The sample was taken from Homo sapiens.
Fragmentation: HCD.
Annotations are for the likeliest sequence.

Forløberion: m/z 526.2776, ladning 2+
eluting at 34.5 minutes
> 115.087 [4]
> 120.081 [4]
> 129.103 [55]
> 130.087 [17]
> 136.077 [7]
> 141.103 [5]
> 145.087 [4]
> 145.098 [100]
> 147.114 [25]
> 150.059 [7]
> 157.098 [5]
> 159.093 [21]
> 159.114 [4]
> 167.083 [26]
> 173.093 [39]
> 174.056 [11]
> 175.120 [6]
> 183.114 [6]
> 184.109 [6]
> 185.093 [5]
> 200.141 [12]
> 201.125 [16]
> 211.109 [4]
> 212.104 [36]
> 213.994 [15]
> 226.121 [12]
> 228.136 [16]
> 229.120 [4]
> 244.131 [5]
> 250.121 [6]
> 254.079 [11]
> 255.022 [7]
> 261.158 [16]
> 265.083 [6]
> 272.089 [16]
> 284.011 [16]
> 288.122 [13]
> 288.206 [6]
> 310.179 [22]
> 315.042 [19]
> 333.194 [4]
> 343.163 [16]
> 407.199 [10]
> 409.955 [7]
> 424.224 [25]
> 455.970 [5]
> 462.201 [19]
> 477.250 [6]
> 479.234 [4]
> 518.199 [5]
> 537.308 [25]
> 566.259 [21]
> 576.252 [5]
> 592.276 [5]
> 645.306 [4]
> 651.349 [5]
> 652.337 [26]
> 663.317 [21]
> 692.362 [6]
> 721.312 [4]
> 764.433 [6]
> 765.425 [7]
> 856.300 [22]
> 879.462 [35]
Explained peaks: a2 at 145.098, y1-H2O at 129.103, b2 at 173.093, y7 at 879.462, y3 at 424.224, y1 at 147.114, y4 at 537.308, y2 at 310.179, y1-NH3 at 130.087, int N(deam)LN at 343.163, b3 at 288.122, y3-NH3 at 407.199, immonium Y at 136.077, y6 at 764.433, y5 at 651.349
First choice: TAN(deam)LNINYK
Match confidence: 0.95
Formula: C46H74N12O16
Calculated monoisotopic mass: 1050.5346 Da
Error: +5.8 ppm
Explained intensity: 44%
Bond coverage: 7 of 8
Protein's organism: Homo sapiens
Residues whose order the peaks leave open: T1-A2